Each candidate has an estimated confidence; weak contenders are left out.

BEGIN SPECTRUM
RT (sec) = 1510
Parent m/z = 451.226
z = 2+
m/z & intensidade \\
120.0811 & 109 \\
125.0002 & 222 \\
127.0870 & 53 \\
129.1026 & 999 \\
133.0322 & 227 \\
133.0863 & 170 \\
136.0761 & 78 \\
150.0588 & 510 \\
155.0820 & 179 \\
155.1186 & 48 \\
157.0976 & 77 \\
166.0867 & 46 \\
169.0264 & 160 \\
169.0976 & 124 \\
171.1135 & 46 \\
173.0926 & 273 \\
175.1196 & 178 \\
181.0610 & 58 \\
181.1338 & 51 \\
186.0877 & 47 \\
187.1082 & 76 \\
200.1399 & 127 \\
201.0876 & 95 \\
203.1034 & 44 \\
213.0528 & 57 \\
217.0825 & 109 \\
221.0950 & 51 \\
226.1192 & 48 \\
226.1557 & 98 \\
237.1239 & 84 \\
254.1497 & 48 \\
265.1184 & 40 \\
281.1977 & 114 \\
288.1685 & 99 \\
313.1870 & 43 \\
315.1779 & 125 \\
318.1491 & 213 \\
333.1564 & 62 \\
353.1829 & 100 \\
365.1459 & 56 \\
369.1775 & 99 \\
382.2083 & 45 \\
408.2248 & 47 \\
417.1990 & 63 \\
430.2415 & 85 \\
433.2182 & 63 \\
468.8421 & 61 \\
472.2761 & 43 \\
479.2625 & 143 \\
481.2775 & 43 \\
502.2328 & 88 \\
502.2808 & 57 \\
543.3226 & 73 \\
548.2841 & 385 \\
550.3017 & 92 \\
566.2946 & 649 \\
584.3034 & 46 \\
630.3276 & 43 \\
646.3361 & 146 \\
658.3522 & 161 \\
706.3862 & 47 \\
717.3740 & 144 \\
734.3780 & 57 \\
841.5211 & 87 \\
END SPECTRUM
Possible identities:
#1 EAAKPSPAM [firm, 99%]
Molecular formula: C38H64N10O13S | Bond coverage: 6 of 8 | Protein match: Katanin p80 WD40 repeat-containing subunit B1 (KATNB1, Q9BVA0) | Position in protein: 416-424 | Protein's organism: Homo sapiens | Residues whose order the peaks leave open: E1-A2, P5-S6
Annotation: 150.0588 (y1); 173.0926 (a2); 201.0876 (b2); 221.0950 (y2); 313.1870 (KPS internal); 318.1491 (y3); 353.1829 (PSPA internal); 382.2083 (b4-H2O); 479.2625 (b5-H2O); 502.2328 (y5); 566.2946 (b6-H2O); 584.3034 (b6); 630.3276 (y6); 734.3780 (b8-H2O)

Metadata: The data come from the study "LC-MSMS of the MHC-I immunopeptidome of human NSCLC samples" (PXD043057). Taxonomy: Homo sapiens. Sample details: material: lung tumor tissue; clinical group: non-small cell lung carcinoma; extract: MHC class I immunoprecipitation (W6/32), eluted peptides. Proteolytic digestion was not part of the sample preparation. The instrument used was orbitrap.